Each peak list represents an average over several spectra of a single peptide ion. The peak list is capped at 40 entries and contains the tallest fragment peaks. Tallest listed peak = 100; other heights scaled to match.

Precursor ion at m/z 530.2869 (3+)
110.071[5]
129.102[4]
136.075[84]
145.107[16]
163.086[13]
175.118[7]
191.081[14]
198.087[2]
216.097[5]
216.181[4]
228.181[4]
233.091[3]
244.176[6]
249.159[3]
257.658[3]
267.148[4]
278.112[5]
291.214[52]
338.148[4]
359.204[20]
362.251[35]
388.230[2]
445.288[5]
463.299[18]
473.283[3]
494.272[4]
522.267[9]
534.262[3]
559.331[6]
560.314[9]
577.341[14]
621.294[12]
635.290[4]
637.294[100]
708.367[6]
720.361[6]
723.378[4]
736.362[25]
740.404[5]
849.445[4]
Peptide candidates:
#1 [iTRAQ4plex]-VDYDVLYNTAK[iTRAQ4plex] (prob. 99%)
Modifications: an iTRAQ 4-plex tag on the N-terminus and an iTRAQ 4-plex tag on K11; Molecular formula: C67[13C]6H113N15[15N]2O22; Intensity explained: 82%; Cleavages seen: 10 of 10; Stretches of unproven order: none
Marked peaks: y1 291.214; y2 362.251; y3 463.299; y4 577.341; y5 740.404; b1 244.176; b2 359.204; b3 522.267; b4 637.294; b5 736.362; b6 849.445; y3-H2O 445.288; y4-H2O 559.331; y4-NH3 560.314; y5-NH3 723.378; a1 216.181; a3 494.272; a5 708.367; NT-H2O internal 198.087; NT internal 216.097; YN internal 278.112; immonium Y 136.075; whole tag 145.107

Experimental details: The sample was prepared from Plasmodium falciparum. These are HCD spectra.